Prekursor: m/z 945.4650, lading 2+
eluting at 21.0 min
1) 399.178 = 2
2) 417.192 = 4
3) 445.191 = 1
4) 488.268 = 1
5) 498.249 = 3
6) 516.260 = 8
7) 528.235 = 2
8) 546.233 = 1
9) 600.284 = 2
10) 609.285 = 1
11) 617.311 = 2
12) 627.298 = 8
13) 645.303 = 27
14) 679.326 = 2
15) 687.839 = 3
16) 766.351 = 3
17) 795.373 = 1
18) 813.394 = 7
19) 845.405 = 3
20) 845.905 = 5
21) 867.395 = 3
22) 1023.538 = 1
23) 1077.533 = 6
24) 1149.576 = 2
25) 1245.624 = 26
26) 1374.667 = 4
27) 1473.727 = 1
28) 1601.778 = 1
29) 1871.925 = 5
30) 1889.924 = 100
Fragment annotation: 679.326 is y7; 766.351 is y8; 867.395 is y9; 1077.533 is y11; 1245.624 is y13; 1374.667 is y14; 687.839 is y14++; 1473.727 is y15; 845.405 is y17++; 417.192 is b4; 516.260 is b5; 645.303 is b6; 813.394 is b8; 1023.538 is b10; 399.178 is b4-H2O; 498.249 is b5-H2O; 627.298 is b6-H2O; 795.373 is b8-H2O; 488.268 is a5; 617.311 is a6; 1889.924 is precursor; 445.191 is internal SEVE; 845.905 is y17++ M+1
Rank 1: TVSEVEPAPLTSTSEAGSK (strong, 90%)
Mods: none; Precursor mass error: -5.9 ppm; Cleavages seen: 8 of 18; Protein match: RRM domain-containing protein (PDIGIT_LOCUS14108, A0A9W4UUE4); Position in protein: 352-370; Species: Periconia digitata

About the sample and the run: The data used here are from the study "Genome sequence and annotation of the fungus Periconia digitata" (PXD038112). The biological material was derived from Periconia digitata. The sample: strain: Y3 (CNCM I-4278); material: mycelium. Protein cleavage by trypsin. Instrument | timsTOF Pro.